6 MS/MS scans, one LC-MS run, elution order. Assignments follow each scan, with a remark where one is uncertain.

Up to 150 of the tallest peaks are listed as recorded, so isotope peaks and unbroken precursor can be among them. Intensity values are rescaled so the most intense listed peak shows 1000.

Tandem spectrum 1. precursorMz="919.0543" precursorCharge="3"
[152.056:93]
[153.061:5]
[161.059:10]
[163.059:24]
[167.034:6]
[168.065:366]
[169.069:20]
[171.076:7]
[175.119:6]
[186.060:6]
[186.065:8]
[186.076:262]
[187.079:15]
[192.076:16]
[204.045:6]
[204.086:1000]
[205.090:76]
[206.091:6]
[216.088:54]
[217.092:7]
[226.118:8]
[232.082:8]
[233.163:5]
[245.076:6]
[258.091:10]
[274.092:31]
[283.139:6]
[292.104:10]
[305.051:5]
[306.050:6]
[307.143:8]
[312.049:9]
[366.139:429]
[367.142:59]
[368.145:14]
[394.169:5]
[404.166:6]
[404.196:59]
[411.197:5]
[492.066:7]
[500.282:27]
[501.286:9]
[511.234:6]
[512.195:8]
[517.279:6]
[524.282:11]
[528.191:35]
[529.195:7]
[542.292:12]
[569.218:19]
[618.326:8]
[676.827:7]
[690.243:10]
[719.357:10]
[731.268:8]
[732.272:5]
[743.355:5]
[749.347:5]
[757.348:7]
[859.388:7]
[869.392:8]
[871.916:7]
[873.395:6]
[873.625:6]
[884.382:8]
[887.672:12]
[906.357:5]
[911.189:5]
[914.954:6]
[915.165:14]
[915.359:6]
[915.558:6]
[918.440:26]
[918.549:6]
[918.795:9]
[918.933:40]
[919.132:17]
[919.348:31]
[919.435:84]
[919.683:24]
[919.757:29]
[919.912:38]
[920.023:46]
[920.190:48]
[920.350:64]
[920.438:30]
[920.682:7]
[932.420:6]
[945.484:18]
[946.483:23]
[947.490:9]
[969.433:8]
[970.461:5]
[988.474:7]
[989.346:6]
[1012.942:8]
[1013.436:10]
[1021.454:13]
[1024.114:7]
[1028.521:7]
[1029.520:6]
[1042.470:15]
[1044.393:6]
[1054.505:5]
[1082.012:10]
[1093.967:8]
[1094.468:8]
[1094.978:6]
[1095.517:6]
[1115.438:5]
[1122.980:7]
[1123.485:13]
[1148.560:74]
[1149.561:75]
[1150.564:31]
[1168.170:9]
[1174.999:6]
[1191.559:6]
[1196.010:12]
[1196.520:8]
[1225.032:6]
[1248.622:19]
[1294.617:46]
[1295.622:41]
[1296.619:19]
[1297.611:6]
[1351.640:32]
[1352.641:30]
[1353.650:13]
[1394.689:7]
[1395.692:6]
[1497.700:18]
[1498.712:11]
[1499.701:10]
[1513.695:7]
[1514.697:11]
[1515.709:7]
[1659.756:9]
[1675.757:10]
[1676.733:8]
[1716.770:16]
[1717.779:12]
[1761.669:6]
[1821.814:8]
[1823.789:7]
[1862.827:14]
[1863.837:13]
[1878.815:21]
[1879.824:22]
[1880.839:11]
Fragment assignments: none
Proposed sequence: no peptide assigned

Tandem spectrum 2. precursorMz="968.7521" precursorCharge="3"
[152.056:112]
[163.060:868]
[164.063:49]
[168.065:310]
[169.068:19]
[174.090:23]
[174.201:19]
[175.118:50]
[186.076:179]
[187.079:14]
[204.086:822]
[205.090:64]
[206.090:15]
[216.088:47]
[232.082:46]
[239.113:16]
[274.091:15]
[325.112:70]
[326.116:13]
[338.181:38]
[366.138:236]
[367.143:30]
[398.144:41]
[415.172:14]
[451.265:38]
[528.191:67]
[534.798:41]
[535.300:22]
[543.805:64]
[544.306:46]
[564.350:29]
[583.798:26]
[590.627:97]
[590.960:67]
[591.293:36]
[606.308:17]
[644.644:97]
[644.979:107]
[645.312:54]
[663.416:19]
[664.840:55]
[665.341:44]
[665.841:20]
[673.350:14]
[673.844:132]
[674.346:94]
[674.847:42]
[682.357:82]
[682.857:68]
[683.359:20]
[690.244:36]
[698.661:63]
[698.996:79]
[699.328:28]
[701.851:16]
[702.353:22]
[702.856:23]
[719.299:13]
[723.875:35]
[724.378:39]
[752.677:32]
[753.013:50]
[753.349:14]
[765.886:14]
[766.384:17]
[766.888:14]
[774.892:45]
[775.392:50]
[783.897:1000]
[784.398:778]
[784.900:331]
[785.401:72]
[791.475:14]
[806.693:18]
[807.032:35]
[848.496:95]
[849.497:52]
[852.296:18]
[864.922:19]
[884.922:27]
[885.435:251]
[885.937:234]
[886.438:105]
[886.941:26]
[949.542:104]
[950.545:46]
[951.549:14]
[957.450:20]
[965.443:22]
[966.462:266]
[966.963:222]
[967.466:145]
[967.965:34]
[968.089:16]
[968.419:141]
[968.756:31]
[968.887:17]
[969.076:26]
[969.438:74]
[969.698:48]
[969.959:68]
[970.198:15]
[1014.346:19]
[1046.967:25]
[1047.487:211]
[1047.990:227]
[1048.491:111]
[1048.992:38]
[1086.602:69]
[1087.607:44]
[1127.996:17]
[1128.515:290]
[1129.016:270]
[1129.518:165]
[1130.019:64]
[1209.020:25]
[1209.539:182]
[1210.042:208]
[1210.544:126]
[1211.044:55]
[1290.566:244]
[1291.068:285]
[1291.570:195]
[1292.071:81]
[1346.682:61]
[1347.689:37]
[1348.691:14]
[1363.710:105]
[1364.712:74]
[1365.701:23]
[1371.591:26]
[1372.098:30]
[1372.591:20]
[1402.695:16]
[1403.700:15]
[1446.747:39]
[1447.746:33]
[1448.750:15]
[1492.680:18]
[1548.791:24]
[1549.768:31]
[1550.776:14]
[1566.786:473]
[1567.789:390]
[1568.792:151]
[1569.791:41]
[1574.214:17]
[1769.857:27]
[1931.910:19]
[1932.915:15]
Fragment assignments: 175.118 y1 +R, 338.181 y2 +Y, 451.265 y3 +I, 564.350 y4 +I, 663.416 y5 +V, 791.475 y6 +Q, 848.496 y7 +G, 949.542 y8 +T, 1086.602 y9 +H, 543.805 y9++, 415.172 b3 +YNH, 534.798 y9-H2O++, 398.144 b3-NH3, 168.065 HexNAc-2H2O, 186.076 HexNAc-H2O, 204.086 HexNAc, 366.138 HexHexNAc, 528.191 Hex2HexNAc, 590.627 Y2+++, 644.644 Y3+++, 682.357 Y0++, 698.661 Y4+++, 752.677 Y5+++, 783.897 Y1++, 885.435 Y2++, 966.462 Y3++, 1047.487 Y4++, 1128.515 Y5++, 1363.710 Y0, 1566.786 Y1, 1769.857 Y2, 1931.910 Y3, 239.113 internal HT, 169.068 HexNAc-2H2O 13C, 187.079 HexNAc-H2O 13C, 205.090 HexNAc 13C, 206.090 HexNAc 13C2, 367.143 HexHexNAc 13C, 535.300 y9-H2O++ 13C, 544.306 y9++ 13C, 590.960 Y2+++ 13C, 591.293 Y2+++ 13C2, 644.979 Y3+++ 13C, 645.312 Y3+++ 13C2, 682.857 Y0++ 13C, 683.359 Y0++ 13C2, 698.996 Y4+++ 13C, 699.328 Y4+++ 13C2, 753.013 Y5+++ 13C, 753.349 Y5+++ 13C2, 784.398 Y1++ 13C, 784.900 Y1++ 13C2, 785.401 Y1++ 13C3, 849.497 y7 13C, 885.937 Y2++ 13C, 886.438 Y2++ 13C2, 886.941 Y2++ 13C3, 950.545 y8 13C, 951.549 y8 13C2, 966.963 Y3++ 13C, 967.466 Y3++ 13C2, 967.965 Y3++ 13C3, 1047.990 Y4++ 13C, 1048.491 Y4++ 13C2, 1048.992 Y4++ 13C3, 1087.607 y9 13C, 1129.016 Y5++ 13C, 1129.518 Y5++ 13C2, 1130.019 Y5++ 13C3, 1364.712 Y0 13C, 1567.789 Y1 13C, 1568.792 Y1 13C2, 1569.791 Y1 13C3, 1932.915 Y3 13C
Proposed sequence: YNHTGQVIIYR, glycosylated (about 1541 Da of glycan, composition uncertain) - highly likely, 90%

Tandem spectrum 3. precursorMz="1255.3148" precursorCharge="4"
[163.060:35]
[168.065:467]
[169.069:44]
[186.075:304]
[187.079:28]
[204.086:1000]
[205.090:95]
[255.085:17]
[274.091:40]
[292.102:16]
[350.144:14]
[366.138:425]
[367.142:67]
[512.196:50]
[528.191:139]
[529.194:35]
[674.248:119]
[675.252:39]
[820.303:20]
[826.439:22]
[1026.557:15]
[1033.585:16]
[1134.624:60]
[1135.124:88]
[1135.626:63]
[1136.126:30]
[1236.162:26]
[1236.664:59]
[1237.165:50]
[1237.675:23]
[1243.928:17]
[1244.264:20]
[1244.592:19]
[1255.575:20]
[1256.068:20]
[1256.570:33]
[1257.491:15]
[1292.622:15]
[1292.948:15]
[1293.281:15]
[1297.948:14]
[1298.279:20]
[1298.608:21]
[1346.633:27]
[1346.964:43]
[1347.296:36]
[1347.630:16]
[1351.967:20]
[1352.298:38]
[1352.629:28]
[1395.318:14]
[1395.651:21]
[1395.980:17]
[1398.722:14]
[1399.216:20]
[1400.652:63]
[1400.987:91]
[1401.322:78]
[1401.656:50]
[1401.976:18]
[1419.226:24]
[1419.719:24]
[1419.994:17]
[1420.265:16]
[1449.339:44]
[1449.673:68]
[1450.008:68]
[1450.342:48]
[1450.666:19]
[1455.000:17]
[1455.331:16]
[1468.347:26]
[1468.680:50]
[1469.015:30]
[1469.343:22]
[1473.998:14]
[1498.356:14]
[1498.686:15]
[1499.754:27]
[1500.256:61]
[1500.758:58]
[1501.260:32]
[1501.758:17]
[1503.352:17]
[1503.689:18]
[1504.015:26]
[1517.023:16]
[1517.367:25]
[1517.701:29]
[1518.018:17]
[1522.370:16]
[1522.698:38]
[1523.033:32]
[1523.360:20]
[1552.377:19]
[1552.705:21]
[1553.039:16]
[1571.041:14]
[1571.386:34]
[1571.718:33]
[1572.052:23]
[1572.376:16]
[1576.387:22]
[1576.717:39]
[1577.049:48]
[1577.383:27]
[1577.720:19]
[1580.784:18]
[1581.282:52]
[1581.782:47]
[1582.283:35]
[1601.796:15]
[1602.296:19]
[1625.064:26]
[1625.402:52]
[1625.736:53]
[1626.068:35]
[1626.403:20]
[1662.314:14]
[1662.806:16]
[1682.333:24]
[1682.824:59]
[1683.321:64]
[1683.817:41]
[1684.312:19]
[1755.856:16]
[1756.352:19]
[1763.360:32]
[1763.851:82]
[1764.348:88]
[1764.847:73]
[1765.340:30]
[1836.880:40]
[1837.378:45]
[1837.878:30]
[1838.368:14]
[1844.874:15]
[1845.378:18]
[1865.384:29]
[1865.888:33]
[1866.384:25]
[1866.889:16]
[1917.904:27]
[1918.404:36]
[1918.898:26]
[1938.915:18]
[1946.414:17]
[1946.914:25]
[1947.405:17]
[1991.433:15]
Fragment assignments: 826.439 y7, 1026.557 y9 +SI, 1236.664 y11-NH3, 168.065 HexNAc-2H2O, 186.075 HexNAc-H2O, 204.086 HexNAc, 274.091 NeuAc-H2O, 292.102 NeuAc, 366.138 HexHexNAc, 512.196 HexHexNAcFuc, 528.191 Hex2HexNAc, 1134.624 Y1++, 1236.162 Y2++, 169.069 HexNAc-2H2O 13C, 187.079 HexNAc-H2O 13C, 205.090 HexNAc 13C, 367.142 HexHexNAc 13C, 529.194 Hex2HexNAc 13C, 1135.124 Y1++ 13C, 1135.626 Y1++ 13C2, 1136.126 Y1++ 13C3, 1237.675 y11-NH3 13C
Proposed sequence: VVTVAALGTN(HexNAc6Hex8Fuc1NeuAc1)ISIHKDEIGK at M+1 - highly likely, 90%
Mods: an N-glycan of composition HexNAc6Hex8Fuc1NeuAc1 on N10
Explained intensity: 45%
Stretches of unproven order: V1-I11, S12-I13, H14-K20

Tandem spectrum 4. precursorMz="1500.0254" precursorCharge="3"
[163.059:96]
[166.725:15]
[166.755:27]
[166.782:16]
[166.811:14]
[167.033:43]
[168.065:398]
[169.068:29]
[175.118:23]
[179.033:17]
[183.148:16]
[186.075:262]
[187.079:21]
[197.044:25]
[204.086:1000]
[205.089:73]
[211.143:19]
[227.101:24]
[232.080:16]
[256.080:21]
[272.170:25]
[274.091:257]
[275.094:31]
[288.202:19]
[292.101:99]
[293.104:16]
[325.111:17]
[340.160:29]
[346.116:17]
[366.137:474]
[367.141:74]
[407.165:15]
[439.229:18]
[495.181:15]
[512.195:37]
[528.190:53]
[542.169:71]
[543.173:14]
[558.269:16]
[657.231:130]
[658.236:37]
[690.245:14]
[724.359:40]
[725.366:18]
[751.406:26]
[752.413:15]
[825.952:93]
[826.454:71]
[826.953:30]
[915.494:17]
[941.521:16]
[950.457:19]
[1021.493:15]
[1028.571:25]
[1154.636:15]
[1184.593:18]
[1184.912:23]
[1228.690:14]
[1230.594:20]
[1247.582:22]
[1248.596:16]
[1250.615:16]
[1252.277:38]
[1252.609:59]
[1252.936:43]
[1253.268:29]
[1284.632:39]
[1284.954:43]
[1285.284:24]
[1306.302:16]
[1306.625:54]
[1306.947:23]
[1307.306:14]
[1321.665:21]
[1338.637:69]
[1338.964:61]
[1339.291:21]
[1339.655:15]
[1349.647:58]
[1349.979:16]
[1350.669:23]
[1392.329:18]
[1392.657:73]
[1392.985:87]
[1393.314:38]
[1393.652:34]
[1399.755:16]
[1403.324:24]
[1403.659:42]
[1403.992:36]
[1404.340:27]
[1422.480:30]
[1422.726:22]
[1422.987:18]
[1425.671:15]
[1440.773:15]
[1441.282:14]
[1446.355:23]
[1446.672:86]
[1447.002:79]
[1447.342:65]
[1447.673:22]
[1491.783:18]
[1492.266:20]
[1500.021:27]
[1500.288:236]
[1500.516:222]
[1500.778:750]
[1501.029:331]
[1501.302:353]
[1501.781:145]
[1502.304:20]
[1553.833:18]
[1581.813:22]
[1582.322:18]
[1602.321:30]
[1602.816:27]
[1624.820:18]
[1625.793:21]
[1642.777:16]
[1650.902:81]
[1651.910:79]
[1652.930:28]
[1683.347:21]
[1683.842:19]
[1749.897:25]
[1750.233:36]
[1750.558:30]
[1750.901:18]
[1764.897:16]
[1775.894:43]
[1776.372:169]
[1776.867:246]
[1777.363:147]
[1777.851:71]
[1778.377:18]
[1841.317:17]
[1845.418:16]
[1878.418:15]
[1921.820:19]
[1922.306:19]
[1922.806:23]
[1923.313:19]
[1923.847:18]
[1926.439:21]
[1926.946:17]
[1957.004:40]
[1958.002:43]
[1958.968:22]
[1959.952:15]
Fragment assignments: none
Proposed sequence: unidentified

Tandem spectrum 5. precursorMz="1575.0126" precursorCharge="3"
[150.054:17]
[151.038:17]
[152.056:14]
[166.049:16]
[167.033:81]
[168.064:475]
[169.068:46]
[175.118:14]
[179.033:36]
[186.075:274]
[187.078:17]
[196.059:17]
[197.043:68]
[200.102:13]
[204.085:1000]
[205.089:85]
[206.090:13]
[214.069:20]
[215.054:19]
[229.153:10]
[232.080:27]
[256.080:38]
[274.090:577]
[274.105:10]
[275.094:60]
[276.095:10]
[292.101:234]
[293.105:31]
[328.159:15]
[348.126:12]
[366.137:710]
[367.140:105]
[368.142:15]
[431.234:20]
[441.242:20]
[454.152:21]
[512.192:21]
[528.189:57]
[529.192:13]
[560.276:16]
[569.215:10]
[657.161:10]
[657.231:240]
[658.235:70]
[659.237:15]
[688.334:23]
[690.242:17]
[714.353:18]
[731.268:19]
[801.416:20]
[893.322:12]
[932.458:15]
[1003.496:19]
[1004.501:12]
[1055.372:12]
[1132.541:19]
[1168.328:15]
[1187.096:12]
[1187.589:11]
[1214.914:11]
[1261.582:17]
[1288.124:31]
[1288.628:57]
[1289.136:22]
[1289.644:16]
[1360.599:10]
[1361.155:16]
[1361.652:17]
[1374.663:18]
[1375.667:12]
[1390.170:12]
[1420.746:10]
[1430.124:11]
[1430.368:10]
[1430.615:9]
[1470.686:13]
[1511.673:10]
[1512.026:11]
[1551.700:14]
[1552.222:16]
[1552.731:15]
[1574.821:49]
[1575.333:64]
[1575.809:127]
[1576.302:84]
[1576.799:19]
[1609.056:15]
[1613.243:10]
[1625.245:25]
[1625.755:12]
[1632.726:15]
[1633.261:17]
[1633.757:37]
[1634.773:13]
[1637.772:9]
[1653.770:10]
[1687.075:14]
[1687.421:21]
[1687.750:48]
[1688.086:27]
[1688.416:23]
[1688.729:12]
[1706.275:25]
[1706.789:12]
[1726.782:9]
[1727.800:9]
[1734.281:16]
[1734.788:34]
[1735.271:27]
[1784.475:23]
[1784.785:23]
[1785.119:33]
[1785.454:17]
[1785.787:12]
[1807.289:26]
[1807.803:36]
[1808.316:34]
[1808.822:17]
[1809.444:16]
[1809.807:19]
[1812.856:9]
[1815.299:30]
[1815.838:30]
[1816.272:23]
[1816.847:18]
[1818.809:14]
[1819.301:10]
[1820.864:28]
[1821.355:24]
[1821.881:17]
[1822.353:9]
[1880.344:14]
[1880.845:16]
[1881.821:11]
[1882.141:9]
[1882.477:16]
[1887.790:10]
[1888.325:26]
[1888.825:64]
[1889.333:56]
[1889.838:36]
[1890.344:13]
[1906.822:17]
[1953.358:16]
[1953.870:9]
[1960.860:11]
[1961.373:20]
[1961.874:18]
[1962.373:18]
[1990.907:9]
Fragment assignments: 175.118 y1 +R, 431.234 y3 +QQ, 560.276 y4 +E, 688.334 y5 +Q, 801.416 y6 +L, 932.458 y7 +M, 1003.496 y8 +A, 1132.541 y9 +E, 1261.582 y10 +E, 1374.663 y11 +L, 200.102 b2 +AQ, 328.159 b3 +Q, 441.242 b4 +L, 714.353 y12-H2O++, 168.064 HexNAc-2H2O, 186.075 HexNAc-H2O, 204.085 HexNAc, 274.090 NeuAc-H2O, 292.101 NeuAc, 366.137 HexHexNAc, 512.192 HexHexNAcFuc, 528.189 Hex2HexNAc, 657.231 HexHexNAcNeuAc, 1288.124 Y1++, 1361.155 Y1+Fuc++, 1470.686 Y3++, 169.068 HexNAc-2H2O 13C, 187.078 HexNAc-H2O 13C, 205.089 HexNAc 13C, 206.090 HexNAc 13C2, 275.094 NeuAc-H2O 13C, 276.095 NeuAc-H2O 13C2, 293.105 NeuAc 13C, 367.140 HexHexNAc 13C, 368.142 HexHexNAc 13C2, 529.192 Hex2HexNAc 13C, 658.235 HexHexNAcNeuAc 13C, 659.237 HexHexNAcNeuAc 13C2, 1004.501 y8 13C, 1288.628 Y1++ 13C, 1289.136 Y1++ 13C2, 1289.644 Y1++ 13C3, 1361.652 Y1+Fuc++ 13C, 1375.667 y11 13C
Proposed sequence: AQQLLAN(HexNAc4Hex5Fuc1NeuAc2)STALEEAMLQEQQR - highly likely, 90%
Mods: an N-glycan of composition HexNAc4Hex5Fuc1NeuAc2 on N7
Error: +1.2 ppm
Explained intensity: 66%
Stretches of unproven order: A1-Q2, L5-A10

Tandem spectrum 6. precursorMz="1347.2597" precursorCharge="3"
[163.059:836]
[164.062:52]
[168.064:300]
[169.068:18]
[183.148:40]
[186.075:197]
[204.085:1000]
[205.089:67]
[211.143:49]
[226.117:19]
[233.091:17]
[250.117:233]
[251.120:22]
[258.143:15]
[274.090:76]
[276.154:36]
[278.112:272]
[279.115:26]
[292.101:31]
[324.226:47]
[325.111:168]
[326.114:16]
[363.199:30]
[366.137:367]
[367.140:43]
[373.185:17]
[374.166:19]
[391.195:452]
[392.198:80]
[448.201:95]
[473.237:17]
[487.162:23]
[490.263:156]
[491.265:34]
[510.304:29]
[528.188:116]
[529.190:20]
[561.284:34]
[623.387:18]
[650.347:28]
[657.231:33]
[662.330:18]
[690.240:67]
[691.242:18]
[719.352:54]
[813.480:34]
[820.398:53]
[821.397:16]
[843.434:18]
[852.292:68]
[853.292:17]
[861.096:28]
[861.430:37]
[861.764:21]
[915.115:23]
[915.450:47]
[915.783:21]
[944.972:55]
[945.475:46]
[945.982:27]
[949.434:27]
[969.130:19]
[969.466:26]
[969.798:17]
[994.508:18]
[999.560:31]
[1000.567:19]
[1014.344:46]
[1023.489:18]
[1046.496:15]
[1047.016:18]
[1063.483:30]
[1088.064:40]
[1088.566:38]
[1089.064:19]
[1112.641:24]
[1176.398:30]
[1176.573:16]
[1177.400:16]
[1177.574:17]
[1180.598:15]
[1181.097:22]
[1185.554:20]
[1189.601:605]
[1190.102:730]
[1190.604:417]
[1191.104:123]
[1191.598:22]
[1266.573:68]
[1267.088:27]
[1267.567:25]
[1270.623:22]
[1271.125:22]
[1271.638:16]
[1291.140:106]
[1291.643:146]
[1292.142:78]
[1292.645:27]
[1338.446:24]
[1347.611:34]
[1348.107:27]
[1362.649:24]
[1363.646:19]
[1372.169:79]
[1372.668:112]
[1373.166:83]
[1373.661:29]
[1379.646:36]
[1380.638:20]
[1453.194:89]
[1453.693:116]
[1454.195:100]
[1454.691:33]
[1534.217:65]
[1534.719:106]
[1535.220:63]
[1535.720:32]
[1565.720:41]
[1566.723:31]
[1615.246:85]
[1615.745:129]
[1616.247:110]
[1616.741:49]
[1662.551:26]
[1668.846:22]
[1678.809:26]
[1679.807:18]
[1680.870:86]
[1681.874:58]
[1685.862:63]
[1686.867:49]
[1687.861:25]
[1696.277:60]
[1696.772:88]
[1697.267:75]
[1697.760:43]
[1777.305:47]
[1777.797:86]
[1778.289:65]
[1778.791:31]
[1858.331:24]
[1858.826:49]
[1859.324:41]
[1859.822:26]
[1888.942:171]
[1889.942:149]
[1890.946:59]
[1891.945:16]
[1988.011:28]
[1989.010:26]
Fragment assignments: 276.154 y2 +EK, 448.201 y4 +GD, 561.284 y5 +I, 662.330 y6 +T, 719.352 y7 +G, 820.398 y8 +T, 949.434 y9 +E, 1063.483 y10 +N, 1176.573 y11 +L, 1362.649 y12 +W, 1685.862 y15 +PIL, 843.434 y15++, 278.112 b2 +NY, 391.195 b3 +I, 490.263 b4 +V, 813.480 b7 +PIL, 999.560 b8 +W, 1112.641 b9 +L, 258.143 y2-H2O, 1668.846 y15-NH3, 373.185 b3-H2O, 374.166 b3-NH3, 473.237 b4-NH3, 250.117 a2, 363.199 a3, 168.064 HexNAc-2H2O, 186.075 HexNAc-H2O, 204.085 HexNAc, 366.137 HexHexNAc, 528.188 Hex2HexNAc, 861.096 Y2+++, 915.115 Y3+++, 969.130 Y4+++, 1088.064 Y0++, 1189.601 Y1++, 1291.140 Y2++, 1372.169 Y3++, 1453.194 Y4++, 1534.217 Y5++, 183.148 internal PI-CO, 211.143 internal PI, 324.226 internal PIL, 510.304 internal PILW, 623.387 internal PILWL, 169.068 HexNAc-2H2O 13C, 205.089 HexNAc 13C, 251.120 a2 13C, 279.115 b2 13C, 367.140 HexHexNAc 13C, 392.198 b3 13C, 491.265 b4 13C, 529.190 Hex2HexNAc 13C, 821.397 y8 13C, 861.430 Y2+++ 13C, 861.764 Y2+++ 13C2, 915.450 Y3+++ 13C, 915.783 Y3+++ 13C2, 969.466 Y4+++ 13C, 969.798 Y4+++ 13C2, 1000.567 b8 13C, 1088.566 Y0++ 13C, 1089.064 Y0++ 13C2, 1177.574 y11 13C, 1190.102 Y1++ 13C, 1190.604 Y1++ 13C2, 1191.104 Y1++ 13C3, 1291.643 Y2++ 13C, 1292.142 Y2++ 13C2, 1292.645 Y2++ 13C3, 1363.646 y12 13C, 1372.668 Y3++ 13C, 1373.166 Y3++ 13C2, 1373.661 Y3++ 13C3, 1453.693 Y4++ 13C, 1454.195 Y4++ 13C2, 1454.691 Y4++ 13C3, 1534.719 Y5++ 13C, 1535.220 Y5++ 13C2, 1535.720 Y5++ 13C3, 1686.867 y15 13C, 1687.861 y15 13C2
Proposed sequence: NYIVPILWLNETGTIGDEK plus an N-glycan near 1865 Da; its composition is open - highly likely, 90%

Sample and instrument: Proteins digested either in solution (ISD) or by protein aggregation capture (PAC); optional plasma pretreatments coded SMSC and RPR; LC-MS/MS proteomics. Cleavage enzyme: trypsin. Fragmentation method: HCD.